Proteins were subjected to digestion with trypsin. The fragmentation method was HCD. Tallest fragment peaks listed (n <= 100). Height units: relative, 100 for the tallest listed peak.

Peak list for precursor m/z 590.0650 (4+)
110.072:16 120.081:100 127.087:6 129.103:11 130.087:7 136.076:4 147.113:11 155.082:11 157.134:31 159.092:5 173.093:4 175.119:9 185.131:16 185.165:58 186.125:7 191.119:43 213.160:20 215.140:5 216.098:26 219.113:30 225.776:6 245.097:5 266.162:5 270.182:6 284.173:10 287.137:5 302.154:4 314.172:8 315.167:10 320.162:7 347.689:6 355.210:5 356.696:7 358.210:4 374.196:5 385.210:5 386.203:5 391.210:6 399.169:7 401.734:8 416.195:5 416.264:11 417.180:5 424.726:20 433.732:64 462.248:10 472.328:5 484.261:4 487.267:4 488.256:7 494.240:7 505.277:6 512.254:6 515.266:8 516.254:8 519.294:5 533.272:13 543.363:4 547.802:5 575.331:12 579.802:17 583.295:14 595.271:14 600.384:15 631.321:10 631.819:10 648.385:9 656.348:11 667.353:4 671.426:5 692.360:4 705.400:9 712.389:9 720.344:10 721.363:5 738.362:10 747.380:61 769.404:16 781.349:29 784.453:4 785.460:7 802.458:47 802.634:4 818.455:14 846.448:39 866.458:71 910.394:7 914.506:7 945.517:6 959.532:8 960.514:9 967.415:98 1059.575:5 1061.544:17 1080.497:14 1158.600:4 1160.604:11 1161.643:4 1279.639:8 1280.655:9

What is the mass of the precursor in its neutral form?
From (m/z − 1.00728) × 4 we get 2356.231 Da.

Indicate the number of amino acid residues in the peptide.
Number of residues: 23.

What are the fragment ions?
m/z 147.113: y_1
m/z 284.173: y_2
m/z 355.210: y_3
m/z 712.389: y_6
m/z 356.696: y_6++
m/z 769.404: y_7
m/z 385.210: y_7++
m/z 866.458: y_8
m/z 433.732: y_8++
m/z 219.113: b_2
m/z 320.162: b_3
m/z 533.272: b_5
m/z 462.248: b_9++
m/z 1279.639: b_13
m/z 129.103: y_1-H2O
m/z 130.087: y_1-NH3
m/z 266.162: y_2-H2O
m/z 648.385: y_6-CH4SO
m/z 802.458: y_8-CH4SO
m/z 401.734: y_8-CH4SO++
m/z 302.154: b_3-H2O
m/z 416.195: b_4-H2O
m/z 417.180: b_4-NH3
m/z 515.266: b_5-H2O
m/z 516.254: b_5-NH3
m/z 631.321: b_13-H2O++
m/z 631.819: b_13-NH3++
m/z 191.119: a_2
m/z 505.277: a_5
m/z 287.137: ATN internal
m/z 315.167: TNV internal
m/z 386.203: ATNV internal
m/z 391.210: PGVH internal
m/z 399.169: PGPM(ox) internal
m/z 512.254: PGPM(ox)L internal
m/z 575.331: PGVHAI internal
m/z 583.295: PGPM(ox)LA internal
m/z 110.072: imm. H
m/z 120.081: imm. F

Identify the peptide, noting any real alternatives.
FATNVPGVHAIGDVIPGPM(ox)LAHK (99%)
Apparently also in the isolation window: AIELANPM(ox)ENAGAALIR (3+), giving y_1 175.119, b_2 185.131, b_3 314.172, y_4 472.328, y_5 543.363, y_6 600.384, y_7 671.426, y_9 914.506, y_10 1061.544, y_11 1158.600